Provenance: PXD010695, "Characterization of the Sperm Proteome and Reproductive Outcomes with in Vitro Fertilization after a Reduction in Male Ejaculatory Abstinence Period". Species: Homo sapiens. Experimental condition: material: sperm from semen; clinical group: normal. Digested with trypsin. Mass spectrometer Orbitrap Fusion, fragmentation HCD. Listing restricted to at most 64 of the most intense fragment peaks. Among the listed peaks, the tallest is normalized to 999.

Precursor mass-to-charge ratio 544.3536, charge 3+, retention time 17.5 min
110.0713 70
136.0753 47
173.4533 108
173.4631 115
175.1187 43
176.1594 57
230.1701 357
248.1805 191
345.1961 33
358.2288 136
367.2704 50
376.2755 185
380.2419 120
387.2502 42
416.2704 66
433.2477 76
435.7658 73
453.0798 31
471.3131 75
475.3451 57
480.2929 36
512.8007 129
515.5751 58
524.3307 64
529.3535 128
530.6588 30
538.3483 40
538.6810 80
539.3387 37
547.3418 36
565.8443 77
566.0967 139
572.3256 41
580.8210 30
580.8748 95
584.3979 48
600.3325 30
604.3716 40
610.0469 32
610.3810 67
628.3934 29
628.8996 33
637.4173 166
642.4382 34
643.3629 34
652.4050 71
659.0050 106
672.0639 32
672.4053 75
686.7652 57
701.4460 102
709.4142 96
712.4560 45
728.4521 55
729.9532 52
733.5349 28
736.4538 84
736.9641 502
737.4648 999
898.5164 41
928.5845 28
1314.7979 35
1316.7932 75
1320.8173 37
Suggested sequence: (+229.16)-QILQGEK(+229.16)K(+229.16) (almost certain)
Modified residues: a TMT 6/10/11-plex tag on the N-terminus, a TMT 6/10/11-plex tag on K7 and a TMT 6/10/11-plex tag on K8
Molecular formula: C65[13C]12H134N15[15N]3O19
Theoretical neutral mass: 1630.0386 Da
Share of listed intensity explained: 25%
Cleavages seen: 6 of 7
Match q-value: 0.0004
Source protein: Signal transducer and activator of transcription 6 (STAT6, P42226)
Position in protein: 101-108
Peak annotations: 230.17 -> cleaved tag, 358.23 -> b1, 367.27 -> y2²⁺, 376.28 -> y1, 471.31 -> b2, 524.33 -> y5²⁺, 538.35 -> parent-H2O³⁺, 538.68 -> parent-NH3³⁺, 580.87 -> y6²⁺, 584.40 -> b3, 628.39 -> b7²⁺, 628.90 -> y7-NH3²⁺, 637.42 -> y7²⁺, 712.46 -> b4, 733.53 -> y2, 898.52 -> b6